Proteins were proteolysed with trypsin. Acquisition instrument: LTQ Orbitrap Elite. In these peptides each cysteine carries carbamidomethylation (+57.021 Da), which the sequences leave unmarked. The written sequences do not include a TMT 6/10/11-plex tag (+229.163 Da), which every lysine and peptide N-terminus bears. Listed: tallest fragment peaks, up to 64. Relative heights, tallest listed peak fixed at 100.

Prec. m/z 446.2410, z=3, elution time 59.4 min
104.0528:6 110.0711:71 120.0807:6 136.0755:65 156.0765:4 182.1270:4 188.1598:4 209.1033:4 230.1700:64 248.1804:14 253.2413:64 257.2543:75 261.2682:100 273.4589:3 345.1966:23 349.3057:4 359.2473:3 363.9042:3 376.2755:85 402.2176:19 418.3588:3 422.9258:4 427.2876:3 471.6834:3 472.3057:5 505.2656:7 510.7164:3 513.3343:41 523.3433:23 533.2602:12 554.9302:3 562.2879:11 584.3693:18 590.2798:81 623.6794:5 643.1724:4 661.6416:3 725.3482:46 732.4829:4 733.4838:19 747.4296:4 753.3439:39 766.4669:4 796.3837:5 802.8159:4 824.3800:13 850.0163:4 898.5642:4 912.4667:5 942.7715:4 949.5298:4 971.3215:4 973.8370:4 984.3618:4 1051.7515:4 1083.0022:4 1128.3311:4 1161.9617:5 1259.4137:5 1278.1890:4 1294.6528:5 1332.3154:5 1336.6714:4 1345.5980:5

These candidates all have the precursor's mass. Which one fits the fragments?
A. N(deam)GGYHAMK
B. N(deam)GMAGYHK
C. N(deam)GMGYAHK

Best fit: C
Matched b and y ions by option: 3 for A, 6 for B and 10 for C.

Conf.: 0.99
Explained peaks:
mz,ion
376.2755,y1 +K
513.3343,y2 +H
584.3693,y3 +A
747.4296,y4 +Y
345.1966,b1 +N(deam)
402.2176,b2 +G
533.2602,b3 +M
590.2798,b4 +G
753.3439,b5 +Y
824.3800,b6 +A
359.2473,y1-NH3
505.2656,a3
562.2879,a4
725.3482,a5
796.3837,a6
209.1033,internal AH
104.0528,Imm-M
110.0711,Imm-H
136.0755,Imm-Y
230.1700,intact tag